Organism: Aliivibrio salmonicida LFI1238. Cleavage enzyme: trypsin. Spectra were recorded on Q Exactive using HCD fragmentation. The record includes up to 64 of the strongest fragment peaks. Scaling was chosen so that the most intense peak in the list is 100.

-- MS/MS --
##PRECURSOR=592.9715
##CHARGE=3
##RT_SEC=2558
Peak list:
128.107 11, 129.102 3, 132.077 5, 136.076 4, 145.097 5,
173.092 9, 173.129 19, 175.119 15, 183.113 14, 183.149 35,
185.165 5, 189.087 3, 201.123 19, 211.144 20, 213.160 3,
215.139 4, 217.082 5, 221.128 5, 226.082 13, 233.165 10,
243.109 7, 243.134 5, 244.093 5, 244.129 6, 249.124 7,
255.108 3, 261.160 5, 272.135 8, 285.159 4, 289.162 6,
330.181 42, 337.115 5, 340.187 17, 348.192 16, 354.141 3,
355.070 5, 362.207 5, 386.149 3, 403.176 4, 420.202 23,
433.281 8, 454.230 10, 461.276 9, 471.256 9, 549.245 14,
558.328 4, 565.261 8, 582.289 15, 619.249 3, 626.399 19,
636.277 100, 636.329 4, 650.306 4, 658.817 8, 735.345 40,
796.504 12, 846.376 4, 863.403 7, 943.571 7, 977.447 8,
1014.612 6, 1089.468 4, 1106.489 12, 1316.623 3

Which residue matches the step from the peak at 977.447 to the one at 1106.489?
They sit 129.042 apart, and that matches glutamate (E) (residue mass 129.043).

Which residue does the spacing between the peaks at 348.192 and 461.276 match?
The observed gap, 113.084, agrees with the residue mass of leucine or isoleucine (L/I), 113.084.

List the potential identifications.
VTFLPIENQVSEMNR - 99%

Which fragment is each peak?
y5 (636.277), b3-H2O (330.181), y6 (735.345), internal LP-CO (183.149), y3 (420.202), internal LP (211.144), a2 (173.129), b2 (201.123), internal PIE (340.187), b3 (348.192), y1 (175.119), internal PIENQ (582.289), b2-H2O (183.113), y4 (549.245), internal EN-H2O (226.082), y9 (1106.489), internal FL-CO (233.165), internal PIEN (454.230), b4 (461.276), y8 (977.447), a4 (433.281), y2-NH3 (272.135), y11++ (658.817), internal NQ (243.109), internal TF (249.124), y7 (863.403), y2 (289.162), internal SE (217.082), internal TF-CO (221.128), internal IE (243.134), internal EN (244.093), internal TFL (362.207), internal FL (261.160), b5 (558.328), internal IE-CO (215.139), y9-NH3 (1089.468), y3-NH3 (403.176), y7-NH3 (846.376), y11-NH3++ (650.306), y5-NH3 (619.249), internal SE-CO (189.087), y11 (1316.623)

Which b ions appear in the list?
b2, b3, b4 and b5.

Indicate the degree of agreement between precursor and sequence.
The m/z should be 592.9698 in theory, so the error is +2.8 ppm.

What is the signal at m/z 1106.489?
m/z 1106.489 = y9; the last 9 residues (ENQVSEMNR), charge 1+.

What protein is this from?
Oligopeptide transport system permease protein B (oppA, B6EH49), residues 259 to 273.